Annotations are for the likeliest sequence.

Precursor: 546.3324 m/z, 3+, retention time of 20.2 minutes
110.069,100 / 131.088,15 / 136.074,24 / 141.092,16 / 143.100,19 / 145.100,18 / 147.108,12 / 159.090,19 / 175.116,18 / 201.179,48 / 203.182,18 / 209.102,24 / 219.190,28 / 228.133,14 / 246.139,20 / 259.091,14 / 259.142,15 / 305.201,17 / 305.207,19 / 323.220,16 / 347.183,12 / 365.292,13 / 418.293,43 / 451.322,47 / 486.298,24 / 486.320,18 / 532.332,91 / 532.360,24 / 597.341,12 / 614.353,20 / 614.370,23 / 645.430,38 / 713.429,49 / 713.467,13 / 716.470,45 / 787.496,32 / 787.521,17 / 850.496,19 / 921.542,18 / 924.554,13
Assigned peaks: 175.116 y1+ | 486.298 y4+ | 614.370 y5+ | 713.429 y6+ | 850.496 y7+ | 921.542 y8+ | 418.293 b1+ | 532.332 b2+ | 645.430 b3+ | 716.470 b4+ | 787.496 b5+ | 924.554 b6+ | 259.142 y2-NH3+ | 597.341 y5-NH3+ | 209.102 int AH | 228.133 int NL | 110.069 imm(H)
Possible peptides:
1) [iTRAQ8plex]-LNLAAHVQPITR - secure, 99%
Mods: an iTRAQ 8-plex tag on the N-terminus | Chemical formula: C66[13C]7H125N22[15N]O19 | Precursor mass error: +1.6 ppm | Intensity explained: 55% | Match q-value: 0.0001 | Residues the ladder does not order: P9-T11

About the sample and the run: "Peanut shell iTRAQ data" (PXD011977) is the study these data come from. The sample derives from Arachis hypogaea. Conditions of this sample: run type: fraction series; material: shell; extract: high-pH reversed-phase peptide fraction; itraq channels: mixed treatment conditions. Protease for the digest: trypsin. Instrument | TripleTOF 5600.